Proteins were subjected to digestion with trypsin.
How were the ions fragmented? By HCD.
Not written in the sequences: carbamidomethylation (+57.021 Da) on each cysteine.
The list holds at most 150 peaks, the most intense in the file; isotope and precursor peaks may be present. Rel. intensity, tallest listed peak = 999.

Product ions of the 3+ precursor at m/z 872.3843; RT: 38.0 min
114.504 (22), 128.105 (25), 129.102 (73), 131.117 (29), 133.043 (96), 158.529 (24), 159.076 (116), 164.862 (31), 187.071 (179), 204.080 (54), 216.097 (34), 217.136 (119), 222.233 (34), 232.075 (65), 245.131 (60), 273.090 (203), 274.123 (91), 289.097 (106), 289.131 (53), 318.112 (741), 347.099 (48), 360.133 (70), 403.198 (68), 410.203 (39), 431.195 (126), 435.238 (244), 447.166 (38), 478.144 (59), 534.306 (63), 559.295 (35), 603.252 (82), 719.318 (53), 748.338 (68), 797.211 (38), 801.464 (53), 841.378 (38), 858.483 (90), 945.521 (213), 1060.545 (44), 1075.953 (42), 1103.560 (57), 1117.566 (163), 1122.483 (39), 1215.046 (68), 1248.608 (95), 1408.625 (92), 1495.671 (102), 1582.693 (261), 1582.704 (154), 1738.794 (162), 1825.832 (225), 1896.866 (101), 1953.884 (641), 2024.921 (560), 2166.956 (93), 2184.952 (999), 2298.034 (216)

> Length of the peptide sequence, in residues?
It contains 26 residues.

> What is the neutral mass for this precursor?
A neutral mass of 2614.131 Da follows from (m/z − 1.00728) × 3.

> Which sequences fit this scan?
#1 DAMICAGASGVSSCMGDSGGPLVCKK (prob. 99%)

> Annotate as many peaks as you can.
y1-H2O at 129.102; immonium C(cam) at 133.043; a2 at 159.076; b2 at 187.071; internal CA-CO at 204.080; internal GAS at 216.097; internal MI-CO at 217.136; internal CA at 232.075; internal MI at 245.131; internal IC at 274.123; internal CAG at 289.097; internal CK at 289.131; b3 at 318.112; internal CAGA at 360.133; a4 at 403.198; b4 at 431.195; y3 at 435.238; y4 at 534.306; y14 2+ at 748.338; y7 at 801.464; y8 at 858.483; y9 at 945.521; y10 at 1060.545; y11 at 1117.566; y24 2+ at 1215.046; y12 at 1248.608; y14 at 1495.671; y15 at 1582.704; y17 at 1738.794; y18 at 1825.832; y19 at 1896.866; y20 at 1953.884; y21 at 2024.921; y22-H2O at 2166.956; y22 at 2184.952; y23 at 2298.034

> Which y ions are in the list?
y3, y4, y7, y8, y9, y10, y11, y12, y14, y15, y17, y18, y19, y20, y21, y22, y23 and y24.